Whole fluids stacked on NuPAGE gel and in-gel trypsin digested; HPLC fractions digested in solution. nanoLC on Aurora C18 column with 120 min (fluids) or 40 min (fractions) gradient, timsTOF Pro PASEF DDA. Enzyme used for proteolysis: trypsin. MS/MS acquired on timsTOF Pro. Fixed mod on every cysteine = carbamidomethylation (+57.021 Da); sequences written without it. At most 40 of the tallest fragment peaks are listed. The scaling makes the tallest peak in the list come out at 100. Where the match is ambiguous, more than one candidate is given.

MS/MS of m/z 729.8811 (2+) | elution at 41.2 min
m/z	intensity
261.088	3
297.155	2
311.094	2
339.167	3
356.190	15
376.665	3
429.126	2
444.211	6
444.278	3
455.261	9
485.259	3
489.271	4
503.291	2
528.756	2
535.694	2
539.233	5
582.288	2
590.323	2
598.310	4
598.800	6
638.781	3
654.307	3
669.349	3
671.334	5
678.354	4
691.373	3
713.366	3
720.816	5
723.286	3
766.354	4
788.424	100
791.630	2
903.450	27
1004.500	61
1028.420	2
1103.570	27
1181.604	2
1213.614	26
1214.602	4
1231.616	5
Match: NLQVTDPTTNSLR - 0.99
Molecular formula: C60H103N19O23 | Precursor error: +0.2 ppm | Matched intensity: 80% | Bond coverage: 8 of 12 | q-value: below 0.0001 | Precursor neutral mass: 1457.748 Da | Order taken from the database: N1-L2, N10-R13
Peak annotations:
| m/z | ion |
|---|---|
| 489.271 | y4+ |
| 590.323 | y5+ |
| 691.373 | y6+ |
| 788.424 | y7+ |
| 903.450 | y8+ |
| 1004.500 | y9+ |
| 1103.570 | y10+ |
| 1231.616 | y11+ |
| 356.190 | b3+ |
| 455.261 | b4+ |
| 671.334 | b6+ |
| 1213.614 | y11-H2O+ |
| 1214.602 | y11-NH3+ |
| 339.167 | b3-NH3+ |
| 654.307 | b6-NH3+ |
| 444.211 | int QVTD |